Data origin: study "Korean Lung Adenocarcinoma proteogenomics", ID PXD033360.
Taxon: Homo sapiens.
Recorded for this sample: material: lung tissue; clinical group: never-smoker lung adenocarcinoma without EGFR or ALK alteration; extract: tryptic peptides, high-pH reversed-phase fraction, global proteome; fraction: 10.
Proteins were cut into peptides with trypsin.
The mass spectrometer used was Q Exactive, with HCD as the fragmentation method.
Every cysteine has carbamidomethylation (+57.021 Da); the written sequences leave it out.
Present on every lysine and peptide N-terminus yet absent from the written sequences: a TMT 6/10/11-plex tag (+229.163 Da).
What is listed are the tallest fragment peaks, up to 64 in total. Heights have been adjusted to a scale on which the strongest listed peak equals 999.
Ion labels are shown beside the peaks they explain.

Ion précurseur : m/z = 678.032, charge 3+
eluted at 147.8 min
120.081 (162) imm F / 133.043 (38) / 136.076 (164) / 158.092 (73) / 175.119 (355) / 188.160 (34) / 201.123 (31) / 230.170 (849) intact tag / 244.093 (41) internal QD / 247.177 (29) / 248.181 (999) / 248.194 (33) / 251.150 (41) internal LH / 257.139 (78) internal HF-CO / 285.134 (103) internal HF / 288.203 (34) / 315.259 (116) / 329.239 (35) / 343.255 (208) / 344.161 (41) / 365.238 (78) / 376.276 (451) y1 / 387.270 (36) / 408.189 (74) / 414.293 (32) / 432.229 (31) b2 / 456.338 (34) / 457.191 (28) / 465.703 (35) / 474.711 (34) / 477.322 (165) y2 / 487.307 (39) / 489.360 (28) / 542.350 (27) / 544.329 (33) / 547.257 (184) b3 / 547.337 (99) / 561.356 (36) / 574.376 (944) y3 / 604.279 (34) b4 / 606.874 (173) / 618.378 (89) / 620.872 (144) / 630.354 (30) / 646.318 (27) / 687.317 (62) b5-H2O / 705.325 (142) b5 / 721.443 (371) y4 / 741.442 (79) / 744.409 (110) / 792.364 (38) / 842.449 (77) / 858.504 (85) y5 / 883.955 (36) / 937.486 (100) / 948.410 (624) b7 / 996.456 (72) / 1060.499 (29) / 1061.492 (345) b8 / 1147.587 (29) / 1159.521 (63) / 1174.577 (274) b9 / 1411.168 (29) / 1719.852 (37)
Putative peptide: SDDGTQDLLHFPTK (99%)
Modifications: only the fixed ones
Chemical formula: C84[13C]8H144N20[15N]2O29
Monoisotopic mass: 2031.0679 Da
Matched intensity: 56%
Cleavages seen: 11 of 13
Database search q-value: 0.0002
From protein: PR domain zinc finger protein 10 (PRDM10, Q9NQV6)
Position in protein: 424-437
Protein's organism: Homo sapiens
Observed mass: 2031.074 Da